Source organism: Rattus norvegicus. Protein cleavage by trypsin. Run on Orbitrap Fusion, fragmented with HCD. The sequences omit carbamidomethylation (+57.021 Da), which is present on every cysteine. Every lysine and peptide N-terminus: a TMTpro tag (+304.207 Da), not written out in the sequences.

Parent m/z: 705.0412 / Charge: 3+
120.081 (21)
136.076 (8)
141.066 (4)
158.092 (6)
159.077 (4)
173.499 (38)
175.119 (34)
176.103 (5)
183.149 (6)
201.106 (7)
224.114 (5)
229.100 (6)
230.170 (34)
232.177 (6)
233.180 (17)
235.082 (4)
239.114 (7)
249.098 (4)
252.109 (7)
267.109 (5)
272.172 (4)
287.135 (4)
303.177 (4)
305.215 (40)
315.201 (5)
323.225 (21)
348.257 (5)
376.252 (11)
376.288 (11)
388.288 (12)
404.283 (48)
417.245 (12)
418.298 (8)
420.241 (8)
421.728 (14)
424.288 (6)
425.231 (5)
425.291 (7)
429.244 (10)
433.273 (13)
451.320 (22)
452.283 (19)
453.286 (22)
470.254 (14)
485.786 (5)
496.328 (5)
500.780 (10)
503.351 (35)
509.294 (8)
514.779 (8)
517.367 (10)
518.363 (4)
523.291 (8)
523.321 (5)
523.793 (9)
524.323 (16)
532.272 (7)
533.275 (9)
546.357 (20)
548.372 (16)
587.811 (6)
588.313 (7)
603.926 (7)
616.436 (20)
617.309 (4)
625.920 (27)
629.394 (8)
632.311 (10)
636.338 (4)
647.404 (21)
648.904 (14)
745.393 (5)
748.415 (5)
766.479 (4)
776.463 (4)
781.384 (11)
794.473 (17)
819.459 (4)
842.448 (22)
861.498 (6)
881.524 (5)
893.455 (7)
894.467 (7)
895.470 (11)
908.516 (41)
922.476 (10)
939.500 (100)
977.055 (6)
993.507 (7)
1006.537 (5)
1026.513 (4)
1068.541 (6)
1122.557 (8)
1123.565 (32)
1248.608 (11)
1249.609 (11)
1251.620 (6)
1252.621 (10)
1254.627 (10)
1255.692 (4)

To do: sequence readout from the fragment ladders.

The precursor sits at m/z 705.0412 with charge 3+, so the neutral mass is 2112.102 Da.

y series read C-terminus first; origin at water plus a proton (19.018):
y1 175.119: +156.101 = R
y2 303.177: +128.058 = Q
y? 632.311: +329.134 = an unresolved gap
y? 745.393: +113.082 = L/I
y? 842.448: +97.055 = P
y? 939.500: +97.052 = P
y? 1068.541: +129.041 = E
Remainder from the last y ion to MH+: 1044.57 = an unresolved gap

Series: b; read from: N-terminus; start: a proton (1.007):
b1 376.252: +375.245 = A with the terminal +304.21
b2 433.273: +57.021 = G
b3 546.357: +113.084 = L/I
b4 647.404: +101.047 = T
b5 794.473: +147.069 = F
b6 908.516: +114.043 = N

The complement of y 1068.541 lies 137.06 from b 908.516: H

From these steps alone: AGLTFNHEPPL<329.134>QR. Read L as L or I.

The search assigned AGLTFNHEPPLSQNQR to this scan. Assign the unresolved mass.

329.134: SQN, 329.134 by calculation
The peptide's calculated mass is 2112.104 Da.

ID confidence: 99%
Fragment assignments:
mz,ion
120.081,imm F
158.092,y1-17
175.119,y1
303.177,y2
305.215,intact tag
348.257,a1
376.252,b1
421.728,y7(2+)
433.273,b2
470.254,y8(2+)
514.779,b7-17(2+)
518.363,a3
523.291,b7(2+)
523.793,b7(2+) 13C
546.357,b3
587.811,b8(2+)
588.313,b8(2+) 13C
629.394,b4-18
632.311,y5
636.338,b9(2+)
647.404,b4
745.393,y6
766.479,a5
776.463,b5-18
794.473,b5
842.448,y7
908.516,b6
922.476,y8-17
939.500,y8
1068.541,y9